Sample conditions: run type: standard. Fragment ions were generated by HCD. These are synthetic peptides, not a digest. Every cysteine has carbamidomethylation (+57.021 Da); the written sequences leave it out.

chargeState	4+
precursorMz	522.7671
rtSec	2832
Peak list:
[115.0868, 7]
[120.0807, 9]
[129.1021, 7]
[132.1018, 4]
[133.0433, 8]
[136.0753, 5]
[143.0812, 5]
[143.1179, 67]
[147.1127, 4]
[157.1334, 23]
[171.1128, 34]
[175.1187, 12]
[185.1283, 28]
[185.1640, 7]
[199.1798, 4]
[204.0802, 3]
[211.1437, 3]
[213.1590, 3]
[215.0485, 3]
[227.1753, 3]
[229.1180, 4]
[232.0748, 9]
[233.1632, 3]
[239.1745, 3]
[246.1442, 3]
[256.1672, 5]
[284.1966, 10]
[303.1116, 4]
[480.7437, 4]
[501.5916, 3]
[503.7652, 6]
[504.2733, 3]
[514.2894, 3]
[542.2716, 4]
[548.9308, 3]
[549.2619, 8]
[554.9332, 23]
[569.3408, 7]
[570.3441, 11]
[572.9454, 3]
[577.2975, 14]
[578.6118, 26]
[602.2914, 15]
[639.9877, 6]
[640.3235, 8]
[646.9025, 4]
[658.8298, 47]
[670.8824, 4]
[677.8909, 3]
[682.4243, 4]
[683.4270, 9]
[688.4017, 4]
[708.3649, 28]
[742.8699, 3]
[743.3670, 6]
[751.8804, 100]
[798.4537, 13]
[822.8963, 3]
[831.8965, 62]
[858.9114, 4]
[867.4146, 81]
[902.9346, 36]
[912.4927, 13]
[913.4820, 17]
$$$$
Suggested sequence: AVLAACSVYFHLFYRDR
Match probability: 0.99
Chemical formula: C97H142N26O24S | Monoisotopic mass: 2087.0411 Da | Share of listed intensity explained: 82% | Precursor neutral mass: 2087.039 Da | Order not shown by the fragments: A1-V2, H11-D16
Annotated peaks: 115.0868 = int. AA-CO, 120.0807 = imm. F, 133.0433 = imm. C(cam), 136.0753 = imm. Y, 143.0812 = int. AA, 143.1179 = a2, 157.1334 = int. LA-CO, 171.1128 = b2, 175.1187 = y1, 185.1283 = int. LA, 185.1640 = int. VL-CO, 204.0802 = int. AC-CO, 213.1590 = int. VL, 232.0748 = int. AC, 256.1672 = int. LAA, 284.1966 = b3, 303.1116 = int. AAC, 501.5916 = y11+++, 503.7652 = y7++, 554.9332 = y12+++, 577.2975 = y8++, 578.6118 = y13+++, 602.2914 = y14+++, 639.9877 = y15+++, 640.3235 = y15+++ isotope, 658.8298 = y9++, 708.3649 = y10++, 742.8699 = y11-H2O++, 743.3670 = y11-NH3++, 751.8804 = y11++, 822.8963 = y12-H2O++, 831.8965 = y12++, 867.4146 = y13++, 902.9346 = y14++